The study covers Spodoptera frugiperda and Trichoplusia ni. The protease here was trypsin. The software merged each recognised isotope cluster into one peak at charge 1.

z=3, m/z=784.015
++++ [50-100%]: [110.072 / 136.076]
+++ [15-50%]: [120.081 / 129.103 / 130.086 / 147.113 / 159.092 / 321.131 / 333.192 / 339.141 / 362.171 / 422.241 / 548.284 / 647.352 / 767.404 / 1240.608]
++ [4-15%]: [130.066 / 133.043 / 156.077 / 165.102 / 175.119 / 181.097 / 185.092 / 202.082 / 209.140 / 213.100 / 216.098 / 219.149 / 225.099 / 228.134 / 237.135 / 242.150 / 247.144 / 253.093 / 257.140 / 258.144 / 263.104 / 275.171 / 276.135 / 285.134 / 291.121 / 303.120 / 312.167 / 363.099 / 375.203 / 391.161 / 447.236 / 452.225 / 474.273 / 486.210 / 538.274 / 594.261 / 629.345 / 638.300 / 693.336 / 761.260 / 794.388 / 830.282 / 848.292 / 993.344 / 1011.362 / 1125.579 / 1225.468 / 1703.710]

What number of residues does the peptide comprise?
A total of 19 residues.

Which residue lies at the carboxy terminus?
Lysine (K)

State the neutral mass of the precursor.
Result 2349.023 Da; calc: (m/z − 1.00728) × 3.

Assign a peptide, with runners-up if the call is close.
NSHFC(cam)DSYVDNNLHVTNWK, secure

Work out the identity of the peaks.
immonium H 110.07; immonium F 120.08; y1-H2O 129.10; y1-NH3 130.09; immonium C(cam) 133.04; immonium Y 136.08; y1 147.11; immonium W 159.09; b2 202.08; int HV-CO 209.14; int TN 216.10; int SH 225.10; int NL 228.13; int HV 237.14; int HF-CO 257.14; int HF 285.13; b3-H2O 321.13; y2 333.19; b3 339.14; int C(cam)DS 363.10; y3 447.24; int HVTN 452.23; b4 486.21; y4 548.28; y5-H2O 629.35; y5 647.35; b7-H2O 830.28; b7 848.29; b8-H2O 993.34; b8 1011.36; y9 1125.58; b10 1225.47; y10 1240.61